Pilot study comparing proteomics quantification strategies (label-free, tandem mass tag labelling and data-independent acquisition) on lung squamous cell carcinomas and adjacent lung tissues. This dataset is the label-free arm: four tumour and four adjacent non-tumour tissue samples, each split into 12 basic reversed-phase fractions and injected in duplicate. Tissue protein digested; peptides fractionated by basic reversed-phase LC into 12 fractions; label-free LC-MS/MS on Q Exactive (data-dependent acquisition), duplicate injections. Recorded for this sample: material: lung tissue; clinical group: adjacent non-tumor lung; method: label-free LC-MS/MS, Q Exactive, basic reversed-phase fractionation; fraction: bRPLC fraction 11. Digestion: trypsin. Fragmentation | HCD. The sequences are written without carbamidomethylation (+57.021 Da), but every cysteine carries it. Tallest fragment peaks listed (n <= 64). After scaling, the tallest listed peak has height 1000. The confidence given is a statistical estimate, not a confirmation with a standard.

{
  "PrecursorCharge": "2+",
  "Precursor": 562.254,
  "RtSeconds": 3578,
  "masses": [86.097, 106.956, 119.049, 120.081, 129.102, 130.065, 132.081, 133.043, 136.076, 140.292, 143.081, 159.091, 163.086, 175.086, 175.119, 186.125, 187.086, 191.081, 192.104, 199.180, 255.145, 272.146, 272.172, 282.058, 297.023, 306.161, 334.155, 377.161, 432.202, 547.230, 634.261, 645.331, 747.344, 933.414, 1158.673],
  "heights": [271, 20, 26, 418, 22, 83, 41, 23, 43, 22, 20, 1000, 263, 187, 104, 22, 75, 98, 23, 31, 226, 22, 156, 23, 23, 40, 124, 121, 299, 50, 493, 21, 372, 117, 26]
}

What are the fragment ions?
159.091 -> W immonium, 634.261 -> y5+, 120.081 -> F immonium, 747.344 -> y6+, 432.202 -> y3+, 86.097 -> L/I immonium, 163.086 -> a1+, 255.145 -> y2-NH3+, 272.172 -> y2+, 377.161 -> b2+, 175.119 -> y1+, 191.081 -> b1+, 547.230 -> y4+, 133.043 -> C(cam) immonium

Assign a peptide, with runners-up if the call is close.
* (+43.01)-FWLSDCPR 0.99

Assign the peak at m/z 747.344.
What appears at m/z 747.344 is y6+, namely the last 6 residues (LSDCPR), charge 1+.

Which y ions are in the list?
y1, y2, y3, y4, y5 and y6.

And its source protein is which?
Ankyrin-1 (ANK1, P16157), residues 1211 to 1218.